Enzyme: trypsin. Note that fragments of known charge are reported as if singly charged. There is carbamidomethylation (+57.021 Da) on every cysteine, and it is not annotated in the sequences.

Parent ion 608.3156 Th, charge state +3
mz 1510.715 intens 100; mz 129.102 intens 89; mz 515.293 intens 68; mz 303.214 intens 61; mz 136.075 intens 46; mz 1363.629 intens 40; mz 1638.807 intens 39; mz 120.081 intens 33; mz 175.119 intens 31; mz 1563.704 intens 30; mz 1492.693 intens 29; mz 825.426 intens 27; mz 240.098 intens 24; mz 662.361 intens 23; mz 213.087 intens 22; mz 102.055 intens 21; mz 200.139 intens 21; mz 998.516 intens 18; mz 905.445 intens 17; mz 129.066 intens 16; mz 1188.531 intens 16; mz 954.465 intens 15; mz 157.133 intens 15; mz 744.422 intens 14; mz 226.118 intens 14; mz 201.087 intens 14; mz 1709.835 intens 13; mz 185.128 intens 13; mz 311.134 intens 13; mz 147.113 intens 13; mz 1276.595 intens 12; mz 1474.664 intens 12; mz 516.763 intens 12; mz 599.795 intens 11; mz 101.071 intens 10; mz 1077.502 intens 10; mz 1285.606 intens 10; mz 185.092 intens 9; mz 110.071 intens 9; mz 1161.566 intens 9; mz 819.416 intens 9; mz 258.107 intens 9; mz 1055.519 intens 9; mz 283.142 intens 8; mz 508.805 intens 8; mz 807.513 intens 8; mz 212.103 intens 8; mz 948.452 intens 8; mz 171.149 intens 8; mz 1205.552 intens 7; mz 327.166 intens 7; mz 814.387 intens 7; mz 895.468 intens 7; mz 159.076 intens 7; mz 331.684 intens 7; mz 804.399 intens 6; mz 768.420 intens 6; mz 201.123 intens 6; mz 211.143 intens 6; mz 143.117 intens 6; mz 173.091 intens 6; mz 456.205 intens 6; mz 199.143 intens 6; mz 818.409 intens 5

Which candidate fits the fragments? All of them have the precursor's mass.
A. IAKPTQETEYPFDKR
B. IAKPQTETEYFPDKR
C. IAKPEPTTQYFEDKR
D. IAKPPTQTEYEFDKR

B

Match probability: 99%
Labelled peaks: [(175.12, "y1"), (303.21, "y2"), (515.29, "y4"), (662.36, "y5"), (331.68, "y5²⁺"), (825.43, "y6"), (954.47, "y7"), (1055.52, "y8"), (1285.61, "y10"), (1510.72, "y12"), (1638.81, "y13"), (1709.84, "y14"), (185.13, "b2"), (768.42, "b7"), (998.52, "b9"), (1161.57, "b10"), (1492.69, "y12-H2O"), (157.13, "a2"), (185.09, "int. PD-CO"), (200.14, "int. AK"), (213.09, "int. PD"), (226.12, "int. PQ"), (327.17, "int. PQT"), (456.21, "int. PQTE"), (101.07, "immonium Q"), (102.06, "immonium E"), (120.08, "immonium F"), (136.08, "immonium Y")]